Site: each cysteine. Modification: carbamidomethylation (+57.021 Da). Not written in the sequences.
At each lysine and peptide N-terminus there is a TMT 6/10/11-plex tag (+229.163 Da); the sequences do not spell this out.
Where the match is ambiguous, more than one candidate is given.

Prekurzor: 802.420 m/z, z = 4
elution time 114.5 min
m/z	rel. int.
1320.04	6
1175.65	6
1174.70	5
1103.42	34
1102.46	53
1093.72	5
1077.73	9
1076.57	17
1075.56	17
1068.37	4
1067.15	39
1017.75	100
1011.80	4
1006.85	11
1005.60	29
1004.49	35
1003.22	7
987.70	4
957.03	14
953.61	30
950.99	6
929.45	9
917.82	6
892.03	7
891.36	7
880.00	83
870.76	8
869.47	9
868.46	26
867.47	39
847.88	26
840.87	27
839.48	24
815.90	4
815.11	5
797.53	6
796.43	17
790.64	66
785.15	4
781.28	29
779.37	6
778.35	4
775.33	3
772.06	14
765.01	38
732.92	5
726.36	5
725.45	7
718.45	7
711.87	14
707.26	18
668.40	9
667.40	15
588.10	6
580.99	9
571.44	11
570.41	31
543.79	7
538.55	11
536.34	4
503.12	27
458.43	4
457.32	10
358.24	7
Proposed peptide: QVLPGDSEKDTEFQVAHAEMLTFR
Estimated confidence: 99%
Modified residues: only the fixed ones; Formula: C136[13C]8H226N34[15N]2O44S; Calculated monoisotopic mass: 3205.6483 Da; Share of listed intensity explained: 35%; Backbone bonds with an ion: 15 of 23; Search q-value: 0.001; Taxon: Paratrimastix pyriformis
Peak annotations: 536.34 is y(4) | 667.40 is y(5) | 796.43 is y(6) | 867.47 is y(7) | 1004.49 is y(8) | 1075.56 is y(9) | 538.55 is y(9)++ | 1174.70 is y(10) | 725.45 is y(12)++ | 840.87 is y(14)++ | 358.24 is b(1) | 457.32 is b(2) | 570.41 is b(3) | 839.48 is b(6) | 707.26 is b(9)++ | 815.11 is b(11)++ | 1102.46 is b(16)++ | 778.35 is y(6)-H2O | 779.37 is y(6)-NH3 | 1175.65 is y(18)-H2O++ | 458.43 is b(2) 13C | 571.44 is b(3) 13C | 797.53 is y(6) 13C | 868.46 is y(7) 13C

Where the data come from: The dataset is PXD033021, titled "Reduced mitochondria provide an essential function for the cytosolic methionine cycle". The sample material stems from Paratrimastix pyriformis. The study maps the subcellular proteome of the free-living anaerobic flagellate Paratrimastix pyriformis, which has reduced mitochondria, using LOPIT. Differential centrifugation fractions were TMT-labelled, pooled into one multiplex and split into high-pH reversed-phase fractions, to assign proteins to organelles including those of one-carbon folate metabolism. Sample conditions: material: cells; tmt channels: differential centrifugation subcellular fractions (LOPIT). Protein cleavage by trypsin. Spectra from Orbitrap Fusion, fragmentation method CID. Fragment tolerance: 0.5 m/z.